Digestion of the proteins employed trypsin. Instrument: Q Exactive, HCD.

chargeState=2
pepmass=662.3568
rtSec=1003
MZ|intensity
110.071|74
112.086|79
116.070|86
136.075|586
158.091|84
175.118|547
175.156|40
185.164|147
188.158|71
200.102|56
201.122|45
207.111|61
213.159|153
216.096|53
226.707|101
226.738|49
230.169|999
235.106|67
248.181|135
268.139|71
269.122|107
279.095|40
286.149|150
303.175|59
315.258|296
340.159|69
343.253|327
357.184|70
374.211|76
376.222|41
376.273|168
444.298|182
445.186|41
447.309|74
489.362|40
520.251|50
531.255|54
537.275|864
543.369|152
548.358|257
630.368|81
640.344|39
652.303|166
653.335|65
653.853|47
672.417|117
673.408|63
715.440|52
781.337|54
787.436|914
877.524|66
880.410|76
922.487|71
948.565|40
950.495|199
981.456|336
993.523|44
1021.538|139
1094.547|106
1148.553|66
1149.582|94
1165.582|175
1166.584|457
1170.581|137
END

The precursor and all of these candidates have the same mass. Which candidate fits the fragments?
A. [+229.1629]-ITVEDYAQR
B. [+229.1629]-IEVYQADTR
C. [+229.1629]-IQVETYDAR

Answer: A ([+229.1629]-ITVEDYAQR).

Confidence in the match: high
Fragment assignments: imm R-17 112.086, imm Y 136.075, y1-17 158.091, y1 175.118, int AQ 200.102, int TV 201.122, int YA-28 207.111, intact tag 230.169, int YA 235.106, int DY 279.095, y2-17 286.149, y2 303.175, a1 315.258, b1 343.253, y3-17 357.184, y3 374.211, b2 444.298, int TVED 445.186, y4-17 520.251, y4 537.275, b3 543.369, y5 652.303, precursor-17(2+) 653.853, b4 672.417, y6 781.337, b5 787.436, y7 880.410, b6 950.495, y8 981.456, b7 1021.538, b8 1149.582